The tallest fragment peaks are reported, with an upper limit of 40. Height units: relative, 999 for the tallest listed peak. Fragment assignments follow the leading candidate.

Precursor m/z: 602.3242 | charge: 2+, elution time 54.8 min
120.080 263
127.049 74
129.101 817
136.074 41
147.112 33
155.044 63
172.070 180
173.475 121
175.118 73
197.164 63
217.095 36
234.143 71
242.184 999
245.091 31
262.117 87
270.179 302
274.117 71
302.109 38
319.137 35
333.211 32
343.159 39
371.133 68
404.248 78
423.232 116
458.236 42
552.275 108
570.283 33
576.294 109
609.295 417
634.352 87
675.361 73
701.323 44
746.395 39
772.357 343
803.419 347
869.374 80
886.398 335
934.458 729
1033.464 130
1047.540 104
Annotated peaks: y1 +K (147.112) | y2 +S (234.143) | y3 +V (333.211) | y4 +A (404.248) | y6 +GD (576.294) | y7 +V (675.361) | y8 +A (746.395) | y9 +G (803.419) | y10 +M (934.458) | y11 +I (1047.540) | b2 +(+57.02)-VI (270.179) | b4 +MG (458.236) | a1 (129.101) | a2 (242.184) | internal-AVGD (343.159)
Proposed peptides:
- (+57.02)-VIMGAVGDAVSK (confidence 0.85)
- anything else (confidence 0.15)
Modifications: carbamidomethylation on the N-terminus; Share of listed intensity explained: 56%; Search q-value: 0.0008; Source protein: Hemoglobin subunit alpha (ROHU_017595, A0A498MPP4); Residues: 63-74; Measured neutral mass: 1202.634 Da; Residues whose order the peaks leave open: G7-D8

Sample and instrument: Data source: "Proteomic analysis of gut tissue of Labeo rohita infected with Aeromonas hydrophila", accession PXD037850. The sample analysed here came from Labeo rohita. The enzyme used for digestion was trypsin. Instrument used: Orbitrap Fusion. Fragmentation used: HCD.